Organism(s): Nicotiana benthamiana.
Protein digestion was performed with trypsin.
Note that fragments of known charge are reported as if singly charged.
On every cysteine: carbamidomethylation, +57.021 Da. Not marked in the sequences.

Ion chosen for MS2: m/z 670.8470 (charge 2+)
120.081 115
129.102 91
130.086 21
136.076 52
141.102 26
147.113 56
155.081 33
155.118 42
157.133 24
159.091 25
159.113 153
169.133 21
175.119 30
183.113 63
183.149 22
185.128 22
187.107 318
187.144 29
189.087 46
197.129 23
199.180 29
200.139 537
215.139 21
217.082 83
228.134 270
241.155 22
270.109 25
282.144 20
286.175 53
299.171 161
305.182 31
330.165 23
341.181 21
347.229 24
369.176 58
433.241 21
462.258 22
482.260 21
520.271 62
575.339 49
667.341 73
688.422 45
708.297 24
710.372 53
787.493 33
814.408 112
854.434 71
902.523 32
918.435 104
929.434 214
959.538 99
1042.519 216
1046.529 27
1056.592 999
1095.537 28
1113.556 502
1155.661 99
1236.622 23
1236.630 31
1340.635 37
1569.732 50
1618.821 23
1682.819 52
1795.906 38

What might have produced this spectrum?
NIALDFFSQSAK (prob. 99%)

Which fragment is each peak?
120.081 immonium F, 129.102 y1-H2O, 130.086 y1-NH3, 147.113 y1, 157.133 int IA-CO, 185.128 int IA, 200.139 a2, 228.134 b2, 282.144 b3-NH3, 299.171 b3, 305.182 y3, 433.241 y4, 520.271 y5, 667.341 y6, 814.408 y7, 929.434 y8, 1042.519 y9, 1095.537 y10-H2O, 1113.556 y10

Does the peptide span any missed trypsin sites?
Count: 0.

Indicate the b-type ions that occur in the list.
b2 and b3.